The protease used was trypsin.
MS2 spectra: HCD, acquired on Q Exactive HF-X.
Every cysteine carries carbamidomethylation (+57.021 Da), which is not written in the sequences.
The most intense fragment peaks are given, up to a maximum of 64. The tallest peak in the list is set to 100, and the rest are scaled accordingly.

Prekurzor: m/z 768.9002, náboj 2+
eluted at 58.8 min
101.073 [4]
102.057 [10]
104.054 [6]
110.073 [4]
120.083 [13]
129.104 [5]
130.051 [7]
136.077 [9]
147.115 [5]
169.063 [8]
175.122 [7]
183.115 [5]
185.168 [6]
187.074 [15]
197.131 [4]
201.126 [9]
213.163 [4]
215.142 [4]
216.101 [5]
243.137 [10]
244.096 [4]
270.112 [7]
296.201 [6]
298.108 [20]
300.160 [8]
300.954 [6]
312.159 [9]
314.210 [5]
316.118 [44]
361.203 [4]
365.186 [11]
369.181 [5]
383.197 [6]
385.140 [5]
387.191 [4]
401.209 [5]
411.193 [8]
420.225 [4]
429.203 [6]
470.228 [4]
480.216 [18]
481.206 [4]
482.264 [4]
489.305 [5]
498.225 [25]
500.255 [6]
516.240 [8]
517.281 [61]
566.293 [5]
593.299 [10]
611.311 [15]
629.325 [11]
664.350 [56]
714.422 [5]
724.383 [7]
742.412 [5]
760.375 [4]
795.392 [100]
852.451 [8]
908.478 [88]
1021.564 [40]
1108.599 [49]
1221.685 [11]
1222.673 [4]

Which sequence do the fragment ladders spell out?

For the precursor at m/z 768.9002 in charge state 2+, the neutral mass is 1535.786 Da.

y ions read from the C-terminal end; the starting point is water plus a proton (19.018):
y1 175.122: +156.104 = R
y 420.225: +245.103 = possibly M + N
y 517.281: +97.056 = P
y 664.350: +147.069 = F
y 795.392: +131.042 = M
y 908.478: +113.086 = L/I
y 1021.564: +113.086 = L/I
y 1108.599: +87.035 = S
y 1221.685: +113.086 = L/I
Beyond the last y ion, up to the whole peptide (MH+): 315.11 = possibly E + W

In the b series, reading runs from the N-terminus and begins at a proton (1.007):
b 187.074: +186.067 = possibly W, or A + D, or E + G
b 316.118: +129.044 = E
b 429.203: +113.085 = L/I
b 516.240: +87.037 = S
b 629.325: +113.085 = L/I
b 742.412: +113.087 = L/I

So far the sequence reads {186.067}ELSLLMFP{245.103}R, with masses in place of the unread parts. Read L as L or I.

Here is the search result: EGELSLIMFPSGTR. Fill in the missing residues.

186.067 = EG (calculated 186.064)
245.103 = SGT (calculated 245.101)
Calculated mass 1535.765 Da; observed 1535.786 Da.

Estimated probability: 0.99
Annotated peaks:
ion	m/z
y7+	795.392
y8+	908.478
y5+	517.281
y6+	664.350
y10+	1108.599
b3+	316.118
y9+	1021.564
b5-H2O+	498.225
b3-H2O+	298.108
b2+	187.074
b6-H2O+	611.311
immonium F	120.083
b6+	629.325
y11+	1221.685
EL internal	243.137
a1+	102.057
LS internal	201.126
GEL internal	300.160
b2-H2O+	169.063
b4-H2O+	411.193
b5+	516.240
y1+	175.122
LSL-H2O internal	296.201
b4+	429.203
y5-NH3+	500.255
immonium M	104.054
b7+	742.412
LSL internal	314.210
LS-H2O internal	183.115
a4+	401.209
GELS internal	387.191
y4+	420.225
EL-CO internal	215.142